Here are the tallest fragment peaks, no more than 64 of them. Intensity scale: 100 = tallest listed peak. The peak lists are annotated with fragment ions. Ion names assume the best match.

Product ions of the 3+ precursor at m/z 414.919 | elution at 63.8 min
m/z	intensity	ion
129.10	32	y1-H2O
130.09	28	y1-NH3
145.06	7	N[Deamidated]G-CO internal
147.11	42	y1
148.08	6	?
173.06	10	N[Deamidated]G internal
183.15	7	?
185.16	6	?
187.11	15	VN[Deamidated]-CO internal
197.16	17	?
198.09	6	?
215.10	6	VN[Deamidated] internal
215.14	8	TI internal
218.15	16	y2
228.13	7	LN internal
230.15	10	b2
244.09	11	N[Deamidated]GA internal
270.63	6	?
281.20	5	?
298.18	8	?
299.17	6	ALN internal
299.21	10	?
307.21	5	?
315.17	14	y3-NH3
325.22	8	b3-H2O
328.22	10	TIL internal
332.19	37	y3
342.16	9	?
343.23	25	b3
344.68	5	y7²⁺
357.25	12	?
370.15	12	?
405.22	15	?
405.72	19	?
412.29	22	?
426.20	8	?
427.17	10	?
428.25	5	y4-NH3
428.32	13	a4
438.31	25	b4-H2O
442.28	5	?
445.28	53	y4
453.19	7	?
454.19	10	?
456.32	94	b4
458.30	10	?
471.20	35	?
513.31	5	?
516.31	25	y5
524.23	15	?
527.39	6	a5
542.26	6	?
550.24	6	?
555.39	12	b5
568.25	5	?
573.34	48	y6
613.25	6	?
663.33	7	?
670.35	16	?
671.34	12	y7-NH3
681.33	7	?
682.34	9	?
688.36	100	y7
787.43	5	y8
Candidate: KTILVN[Deamidated]GALNAK, 0.99
Modifications: deamidation on N6; Calculated mass: 1241.7343 Da; Matched intensity: 68%; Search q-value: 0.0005; Neutral mass: 1241.735 Da

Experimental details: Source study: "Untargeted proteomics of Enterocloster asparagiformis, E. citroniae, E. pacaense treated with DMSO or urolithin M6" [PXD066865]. Sample details: material: cell lysate; treatment: vehicle (DMSO); time: 4 h. Protein cleavage by trypsin. Instrument = Orbitrap Fusion.